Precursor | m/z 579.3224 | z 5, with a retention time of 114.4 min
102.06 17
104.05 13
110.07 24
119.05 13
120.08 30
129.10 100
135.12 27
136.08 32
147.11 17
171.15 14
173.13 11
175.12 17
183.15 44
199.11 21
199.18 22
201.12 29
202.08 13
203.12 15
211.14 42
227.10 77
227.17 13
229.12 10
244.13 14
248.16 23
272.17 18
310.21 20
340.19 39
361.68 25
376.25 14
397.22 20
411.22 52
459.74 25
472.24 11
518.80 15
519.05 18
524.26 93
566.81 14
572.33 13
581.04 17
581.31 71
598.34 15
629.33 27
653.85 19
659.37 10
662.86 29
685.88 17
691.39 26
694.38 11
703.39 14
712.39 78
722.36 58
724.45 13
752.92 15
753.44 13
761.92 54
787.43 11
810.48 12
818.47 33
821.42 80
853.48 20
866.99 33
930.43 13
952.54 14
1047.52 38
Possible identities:
* GHRIEEVPELPLVVEDKVEGYKKTK - firm, 99%
Molecular formula: C130H214N34O40 | Error: -0.0 ppm | Backbone bonds with an ion: 15 of 24 | From protein: Large ribosomal subunit protein uL4 (RPL4, P36578) | Observed mass: 2891.576 Da | Residues whose order the peaks leave open: G1-E6, D16-K17, E19-K22
Marked peaks: immonium E = 102.06, immonium H = 110.07, y1-18 = 129.10, immonium Y = 136.08, y1 = 147.11, internal LP-28 = 183.15, internal PE-28 = 199.11, internal EV-28 = 201.12, internal LP = 211.14, internal PE = 227.10, internal EV = 229.12, internal DK = 244.13, y2 = 248.16, internal PLV = 310.21, internal PEL = 340.19, b6^2 = 361.68, y3 = 376.25, b7^2 = 411.22, b8^2 = 459.74, internal VEDK = 472.24, b9^2 = 524.26, y10^2 = 598.34, b11^2 = 629.33, y11-18^2 = 653.85, y11^2 = 662.86, b12^2 = 685.88, y18^3 = 691.39, y12-18^2 = 703.39, y12^2 = 712.39, b6 = 722.36, y13-18^2 = 752.92, y13^2 = 761.92, y14^2 = 818.47, b7 = 821.42, y7 = 853.48, y15^2 = 866.99, y8 = 952.54, b9 = 1047.52

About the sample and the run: Species sampled: Homo sapiens. For digestion, trypsin was used. Fragmentation mode: HCD.